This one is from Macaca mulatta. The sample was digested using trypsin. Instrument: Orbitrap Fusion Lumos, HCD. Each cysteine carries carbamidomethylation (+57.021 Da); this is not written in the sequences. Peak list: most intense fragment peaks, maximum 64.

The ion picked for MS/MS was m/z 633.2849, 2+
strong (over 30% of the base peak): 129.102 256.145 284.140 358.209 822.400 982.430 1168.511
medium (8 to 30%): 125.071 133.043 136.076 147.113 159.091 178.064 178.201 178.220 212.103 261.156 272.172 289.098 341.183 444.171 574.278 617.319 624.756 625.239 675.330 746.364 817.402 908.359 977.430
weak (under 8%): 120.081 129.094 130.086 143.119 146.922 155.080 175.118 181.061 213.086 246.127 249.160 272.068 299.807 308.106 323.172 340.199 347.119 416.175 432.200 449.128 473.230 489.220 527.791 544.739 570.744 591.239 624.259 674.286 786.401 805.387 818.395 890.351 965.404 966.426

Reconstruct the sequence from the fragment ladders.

With a charge of 2+, the precursor at m/z 633.2849 amounts to 1264.555 Da as a neutral molecule.

From the C-terminus, the y series, with water plus one proton (19.018) as its origin:
y1 147.113: +128.095 = K
y2 261.156: +114.043 = N
y3 358.209: +97.053 = P
y5 574.278: +216.069 = possibly D + T, or E + S
y6 675.330: +101.052 = T
y7 822.400: +147.070 = F
y8 982.430: +160.030 = C(+57.02)
y9 1168.511: +186.081 = W
From: last y ion; to: whole peptide (MH+); difference: 97.05 = P

The b series goes from the N-terminus, and its starting value is a proton (1.007):
b2 284.140: +283.133 = possibly P + W
b3 444.171: +160.031 = C(+57.02)
b4 591.239: +147.068 = F
b? 908.359: +317.120 = possibly M + W
From: last b ion; to: whole peptide (MH+ - H2O); difference: 339.19 = a gap of unknown composition

The steps fix PWCFT{216.069}PNK, where a mass stands for residues that they leave open.

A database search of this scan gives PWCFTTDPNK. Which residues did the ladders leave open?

- TD: calculated 216.075, observed 216.069
Its calculated mass is 1264.555 Da, and the precursor gives 1264.555.

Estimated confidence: 99%
Marked peaks:
358.209	y(3)
982.430	y(8)
284.140	b(2)
256.145	a(2)
129.102	y(1)-H2O
822.400	y(7)
1168.511	y(9)
444.171	b(3)
212.103	PN internal
159.091	immonium W
675.330	y(6)
908.359	b(7)
133.043	immonium C(cam)
261.156	y(2)
341.183	y(3)-NH3
147.113	y(1)
574.278	y(5)
130.086	y(1)-NH3
340.199	y(3)-H2O
120.081	immonium F
347.119	WC internal
591.239	b(4)
965.404	y(8)-NH3
890.351	b(7)-H2O
416.175	a(3)
308.106	CF internal
213.086	DP internal